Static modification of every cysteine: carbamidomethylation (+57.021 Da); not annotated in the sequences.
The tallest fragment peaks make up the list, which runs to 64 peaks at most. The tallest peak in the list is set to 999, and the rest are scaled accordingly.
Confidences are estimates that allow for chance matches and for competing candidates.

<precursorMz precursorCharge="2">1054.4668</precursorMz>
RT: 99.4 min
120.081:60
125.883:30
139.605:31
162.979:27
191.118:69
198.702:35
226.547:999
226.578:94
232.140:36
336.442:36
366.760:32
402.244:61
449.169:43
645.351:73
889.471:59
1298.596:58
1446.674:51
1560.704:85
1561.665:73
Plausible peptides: {"AFDDVDFDMYMLGWGIGR": "probable, 90%"}
PTMs: none | Elemental formula: C96H134N22O28S2 | Theoretical neutral mass: 2106.9179 Da | Precursor error: +0.5 ppm | Share of listed intensity explained: 28% | Protein: ABC-type transport system, substrate-binding protein (SAMN02745226_01746, A0A1M7T9A5) | Residues: 486-503 | Order not shown by the fragments: A1-D4, D6-F7, D8-Y10, M11-L12, G13-W14, G15-I16, G17-R18
Assigned peaks:
120.081:60 imm. F
125.883:30 ?
139.605:31 ?
162.979:27 ?
191.118:69 a2
198.702:35 ?
226.547:999 ?
226.578:94 ?
232.140:36 y2
336.442:36 ?
366.760:32 ?
402.244:61 y4
449.169:43 b4
645.351:73 y6
889.471:59 y8
1298.596:58 y11
1446.674:51 ?
1560.704:85 y13
1561.665:73 ?

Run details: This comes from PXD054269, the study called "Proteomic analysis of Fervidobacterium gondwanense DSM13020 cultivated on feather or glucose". The biological source of the sample is Fervidobacterium gondwanense DSM 13020. Conditions of this sample: strain: DSM 13020; genome: CP126501. Digestion: trypsin. Spectra were acquired on Orbitrap Exploris 480.